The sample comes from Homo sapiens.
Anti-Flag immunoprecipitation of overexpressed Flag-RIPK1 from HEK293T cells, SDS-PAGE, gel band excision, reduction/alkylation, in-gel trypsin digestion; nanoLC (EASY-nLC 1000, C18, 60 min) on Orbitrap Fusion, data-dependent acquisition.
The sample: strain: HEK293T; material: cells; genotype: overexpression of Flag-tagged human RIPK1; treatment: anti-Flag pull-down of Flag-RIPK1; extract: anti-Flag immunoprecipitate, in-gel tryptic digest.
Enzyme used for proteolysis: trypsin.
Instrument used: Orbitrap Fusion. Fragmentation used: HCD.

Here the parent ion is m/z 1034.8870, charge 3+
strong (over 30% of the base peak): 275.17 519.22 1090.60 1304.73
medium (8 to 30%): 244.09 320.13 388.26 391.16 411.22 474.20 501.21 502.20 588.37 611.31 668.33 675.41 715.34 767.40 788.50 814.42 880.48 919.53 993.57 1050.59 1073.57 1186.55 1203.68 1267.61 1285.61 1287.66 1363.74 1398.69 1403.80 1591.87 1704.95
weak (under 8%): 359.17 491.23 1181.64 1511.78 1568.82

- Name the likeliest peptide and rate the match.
  GFDQAPVVDEAGVILGMVTLGNMLSSLLAGK (firm)

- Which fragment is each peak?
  {"1090.60": "y11", "1304.73": "y13", "519.22": "b5", "275.17": "y3", "675.41": "y7", "1591.87": "y16", "1203.68": "y12", "1285.61": "b13", "502.20": "b5-NH3", "388.26": "y4", "788.50": "y8", "1403.80": "y14", "814.42": "b8", "411.22": "int PVVD", "588.37": "y6", "320.13": "b3", "244.09": "int DQ", "1704.95": "y17", "1398.69": "b14", "501.21": "b5-H2O", "1073.57": "y11-NH3", "611.31": "int PVVDEA", "919.53": "y9", "1186.55": "b12", "715.34": "b7", "391.16": "int FDQ", "491.23": "a5", "1511.78": "b15"}